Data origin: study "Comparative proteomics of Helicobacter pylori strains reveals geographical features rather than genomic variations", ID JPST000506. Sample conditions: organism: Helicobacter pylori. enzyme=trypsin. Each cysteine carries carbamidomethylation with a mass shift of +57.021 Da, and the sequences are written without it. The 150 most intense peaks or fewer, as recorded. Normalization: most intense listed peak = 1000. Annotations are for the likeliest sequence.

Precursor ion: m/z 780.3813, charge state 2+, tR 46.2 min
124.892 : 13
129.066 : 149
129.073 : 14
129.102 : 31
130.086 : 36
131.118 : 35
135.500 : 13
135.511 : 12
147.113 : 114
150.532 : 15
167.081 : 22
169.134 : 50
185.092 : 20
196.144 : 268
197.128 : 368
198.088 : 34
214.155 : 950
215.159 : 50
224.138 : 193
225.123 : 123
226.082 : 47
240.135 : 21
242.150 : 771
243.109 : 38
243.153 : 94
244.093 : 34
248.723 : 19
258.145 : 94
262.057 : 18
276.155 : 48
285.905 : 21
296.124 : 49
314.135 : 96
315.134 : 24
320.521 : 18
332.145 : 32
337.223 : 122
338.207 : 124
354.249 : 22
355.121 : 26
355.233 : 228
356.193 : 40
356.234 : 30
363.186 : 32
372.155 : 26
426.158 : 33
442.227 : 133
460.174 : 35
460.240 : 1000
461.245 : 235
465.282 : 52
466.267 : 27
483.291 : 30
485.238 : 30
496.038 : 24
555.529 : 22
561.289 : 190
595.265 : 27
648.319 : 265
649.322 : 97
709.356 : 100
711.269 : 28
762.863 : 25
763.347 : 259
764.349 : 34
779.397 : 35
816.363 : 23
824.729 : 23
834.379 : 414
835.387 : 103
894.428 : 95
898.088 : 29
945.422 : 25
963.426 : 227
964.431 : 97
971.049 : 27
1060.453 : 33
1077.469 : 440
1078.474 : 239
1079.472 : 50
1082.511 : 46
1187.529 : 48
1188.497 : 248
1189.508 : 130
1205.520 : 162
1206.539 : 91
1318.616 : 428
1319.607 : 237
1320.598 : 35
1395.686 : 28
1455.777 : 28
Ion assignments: y4 at 460.240 | a2 at 214.155 | b2 at 242.150 | y10 at 1077.469 | y12 at 1318.616 | y8 at 834.379 | y6 at 648.319 | y7 at 763.347 | y11-NH3 at 1188.497 | y10 isotope at 1078.474 | y4 isotope at 461.245 | b3 at 355.233 | y9 at 963.426 | b2-H2O at 224.138 | y5 at 561.289 | y11 at 1205.520 | y4-H2O at 442.227 | y11-NH3 isotope at 1189.508 | b3-NH3 at 338.207 | b2-NH3 at 225.123 | b3-H2O at 337.223 | y1 at 147.113 | y8 isotope at 835.387 | b6-NH3 at 709.356 | y9 isotope at 964.431 | y6 isotope at 649.322 | int PSE at 314.135 | b8-H2O at 894.428 | b2 isotope at 243.153 | y2-H2O at 258.145 | b4-H2O at 465.282 | a2 isotope at 215.159 | y10 2nd isotope at 1079.472 | int PSE-H2O at 296.124 | y11-H2O at 1187.529 | y2 at 276.155 | int NE-H2O at 226.082 | b10-H2O at 1082.511 | int LQN at 356.193 | int QN at 243.109 | y1-NH3 at 130.086 | y7 isotope at 764.349 | int NE at 244.093 | y10-NH3 at 1060.453 | y3 at 363.186 | y1-H2O at 129.102 | b4 at 483.291 | int LQNE at 485.238 | b3 isotope at 356.234 | b4-NH3 at 466.267 | y9-H2O at 945.422 | y8-H2O at 816.363 | int PS-H2O at 167.081 | int PS at 185.092
Possible sequences:
* QILQNEADSTPSEK [99%]
Monoisotopic mass: 1558.7475 Da; Measured neutral mass: 1558.748 Da